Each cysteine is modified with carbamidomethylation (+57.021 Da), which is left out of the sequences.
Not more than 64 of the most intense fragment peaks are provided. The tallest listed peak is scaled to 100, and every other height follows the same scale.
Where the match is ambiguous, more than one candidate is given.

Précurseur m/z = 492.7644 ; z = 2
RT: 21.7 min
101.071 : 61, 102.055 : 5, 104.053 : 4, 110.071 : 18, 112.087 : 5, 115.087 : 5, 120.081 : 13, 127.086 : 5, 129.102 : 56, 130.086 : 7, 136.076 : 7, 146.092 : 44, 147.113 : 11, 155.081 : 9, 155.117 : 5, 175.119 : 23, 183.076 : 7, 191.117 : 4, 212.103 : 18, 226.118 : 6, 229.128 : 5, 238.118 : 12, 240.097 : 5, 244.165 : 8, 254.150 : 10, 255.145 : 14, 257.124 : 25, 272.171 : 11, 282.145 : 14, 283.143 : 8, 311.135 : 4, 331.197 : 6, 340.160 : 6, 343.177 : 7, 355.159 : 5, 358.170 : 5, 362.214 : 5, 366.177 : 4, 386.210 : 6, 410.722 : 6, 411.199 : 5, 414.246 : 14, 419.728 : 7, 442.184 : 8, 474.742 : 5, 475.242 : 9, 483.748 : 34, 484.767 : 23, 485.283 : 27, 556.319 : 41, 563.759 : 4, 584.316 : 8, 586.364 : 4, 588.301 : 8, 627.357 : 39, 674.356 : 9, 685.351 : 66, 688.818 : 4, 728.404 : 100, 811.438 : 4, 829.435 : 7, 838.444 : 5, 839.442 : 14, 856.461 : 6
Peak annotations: 175.12 y1 +R; 272.17 y2 +P; 414.25 y4 +AA; 485.28 y5 +A; 556.32 y6 +A; 627.36 y7 +A; 728.40 y8 +T; 856.46 y9 +Q; 257.12 b3 +GAQ; 358.17 b4 +T; 255.15 y2-NH3; 838.44 y9-H2O; 839.44 y9-NH3; 419.73 y9-H2O²⁺; 240.10 b3-NH3; 340.16 b4-H2O; 411.20 b5-H2O; 101.07 a2; 229.13 a3; 112.09 Imm-R-NH3
ID: GAQTAAAAAPR (confidence 0.99)
Chemical formula: C40H69N15O14
Theoretical neutral mass: 983.5148 Da
Share of listed intensity explained: 45%
Cleavages seen: 8 of 10
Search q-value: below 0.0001
Protein match: Succinate dehydrogenase [ubiquinone] iron-sulfur subunit, mitochondrial (Sdhb, Q9CQA3)
Position in protein: 30-40
Taxon: Mus musculus
Measured neutral mass: 983.514 Da

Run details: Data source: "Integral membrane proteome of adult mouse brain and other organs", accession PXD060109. Species sampled: Mus musculus. Conditions of this sample: genotype: wild type; material: bladder; extract: integral membrane fraction (carbonate-extracted); time: adult. The digest was prepared with trypsin.